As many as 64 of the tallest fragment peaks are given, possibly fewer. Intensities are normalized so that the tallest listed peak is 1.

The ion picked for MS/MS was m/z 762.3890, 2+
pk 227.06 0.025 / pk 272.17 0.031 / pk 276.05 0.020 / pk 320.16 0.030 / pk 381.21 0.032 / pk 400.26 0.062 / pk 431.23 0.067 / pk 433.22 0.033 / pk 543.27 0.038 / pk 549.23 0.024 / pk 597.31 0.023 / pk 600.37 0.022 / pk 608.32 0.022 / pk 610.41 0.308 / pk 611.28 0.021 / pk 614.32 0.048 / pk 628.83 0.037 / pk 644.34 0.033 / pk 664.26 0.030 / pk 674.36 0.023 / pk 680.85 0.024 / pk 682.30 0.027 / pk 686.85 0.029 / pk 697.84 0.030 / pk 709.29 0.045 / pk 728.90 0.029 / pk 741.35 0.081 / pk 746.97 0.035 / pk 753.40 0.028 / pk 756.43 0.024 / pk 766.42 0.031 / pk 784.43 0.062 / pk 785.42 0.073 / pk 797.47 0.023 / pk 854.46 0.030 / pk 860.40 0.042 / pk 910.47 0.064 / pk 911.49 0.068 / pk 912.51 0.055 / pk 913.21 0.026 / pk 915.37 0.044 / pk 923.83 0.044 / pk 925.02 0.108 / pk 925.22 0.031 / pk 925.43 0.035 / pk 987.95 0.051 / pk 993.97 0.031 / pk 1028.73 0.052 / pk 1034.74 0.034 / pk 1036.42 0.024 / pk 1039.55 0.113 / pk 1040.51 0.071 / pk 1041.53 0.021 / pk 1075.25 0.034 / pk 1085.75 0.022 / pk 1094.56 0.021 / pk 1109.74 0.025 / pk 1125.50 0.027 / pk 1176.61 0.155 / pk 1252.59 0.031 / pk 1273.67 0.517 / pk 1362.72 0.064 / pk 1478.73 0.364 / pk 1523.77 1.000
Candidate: YSPHQDADPLKPR (90%)
Elemental formula: C67H102N20O21; Calculated mass: 1522.7528 Da; Error: +7.0 ppm; Matched intensity: 50%
Interpreted peaks: 272.17 = y2 | 610.41 = y5 | 911.49 = y8 | 1039.55 = y9 | 1176.61 = y10 | 1273.67 = y11 | 680.85 = y12++ | 1252.59 = b11 | 628.83 = y11-NH3++ | 320.16 = a3 | 1523.77 = parent

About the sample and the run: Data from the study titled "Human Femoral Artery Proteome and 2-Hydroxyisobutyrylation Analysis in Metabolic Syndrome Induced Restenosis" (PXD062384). Derived from Homo sapiens. Digestion: trypsin. The spectra were recorded on timsTOF Pro. Charge deconvolution was applied to those fragments whose charge was readable.